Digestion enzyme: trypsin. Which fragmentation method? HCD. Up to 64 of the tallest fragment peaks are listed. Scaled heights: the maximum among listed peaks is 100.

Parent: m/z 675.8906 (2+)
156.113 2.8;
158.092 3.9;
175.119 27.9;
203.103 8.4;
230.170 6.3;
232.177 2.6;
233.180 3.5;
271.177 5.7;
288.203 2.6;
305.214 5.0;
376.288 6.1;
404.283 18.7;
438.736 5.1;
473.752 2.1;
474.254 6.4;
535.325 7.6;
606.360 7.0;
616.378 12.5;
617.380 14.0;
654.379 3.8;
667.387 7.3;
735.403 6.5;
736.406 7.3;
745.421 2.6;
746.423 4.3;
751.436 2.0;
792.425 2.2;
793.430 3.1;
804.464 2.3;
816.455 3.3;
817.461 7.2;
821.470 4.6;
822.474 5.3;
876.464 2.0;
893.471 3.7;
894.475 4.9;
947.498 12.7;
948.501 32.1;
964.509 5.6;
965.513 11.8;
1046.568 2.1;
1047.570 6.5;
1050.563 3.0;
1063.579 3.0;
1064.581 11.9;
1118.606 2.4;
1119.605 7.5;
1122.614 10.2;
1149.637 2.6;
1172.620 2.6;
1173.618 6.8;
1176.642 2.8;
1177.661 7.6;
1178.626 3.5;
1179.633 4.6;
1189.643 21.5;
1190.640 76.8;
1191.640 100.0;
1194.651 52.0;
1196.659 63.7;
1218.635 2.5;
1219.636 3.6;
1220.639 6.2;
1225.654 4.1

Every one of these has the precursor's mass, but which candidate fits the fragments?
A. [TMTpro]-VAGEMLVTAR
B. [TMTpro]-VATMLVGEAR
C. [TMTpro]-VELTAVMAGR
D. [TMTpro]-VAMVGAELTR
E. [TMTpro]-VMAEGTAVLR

E fits best. Matches among the b and y ions: 8 for A, 7 for B, 5 for C, 9 for D and 15 for E.

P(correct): 0.99
Marked peaks:
mz,ion
158.092,y1-NH3
175.119,y1
271.177,y2-NH3
288.203,y2
305.214,whole tag
376.288,a1
404.283,b1
474.254,y9++
535.325,b2
606.360,b3
616.378,y6
735.403,b4
745.421,y7
792.425,b5
816.455,y8
893.471,b6
947.498,y9
964.509,b7
1063.579,b8